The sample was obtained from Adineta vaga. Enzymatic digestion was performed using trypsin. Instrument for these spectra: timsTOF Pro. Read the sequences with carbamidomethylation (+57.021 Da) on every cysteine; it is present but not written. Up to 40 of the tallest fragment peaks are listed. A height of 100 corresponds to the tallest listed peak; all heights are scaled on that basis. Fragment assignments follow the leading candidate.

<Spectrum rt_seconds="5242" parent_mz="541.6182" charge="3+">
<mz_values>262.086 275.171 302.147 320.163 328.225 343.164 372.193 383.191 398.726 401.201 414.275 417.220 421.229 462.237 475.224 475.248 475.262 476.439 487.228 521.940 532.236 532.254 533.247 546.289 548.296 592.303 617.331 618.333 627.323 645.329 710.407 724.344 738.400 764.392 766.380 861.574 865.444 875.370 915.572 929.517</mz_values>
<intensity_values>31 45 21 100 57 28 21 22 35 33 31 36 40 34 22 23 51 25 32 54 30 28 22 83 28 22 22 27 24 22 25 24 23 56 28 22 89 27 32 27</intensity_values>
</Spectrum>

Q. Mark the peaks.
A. y2 +QK (275.171), y4 +AE (475.248), y5 +A (546.289), y6 +A (617.331), y7 +F (764.392), y8 +T (865.444), b4 (417.220), b5 +D (532.236), b6 +I (645.329), b6-H2O (627.323), int. TFA (320.163), int. ILT (328.225), int. AAAE (343.164), int. TAID (401.201)

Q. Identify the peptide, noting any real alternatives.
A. MTAIDILTFAAAEQK, 99%

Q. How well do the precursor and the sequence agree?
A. -3.6 ppm, based on a calculated m/z of 541.6201.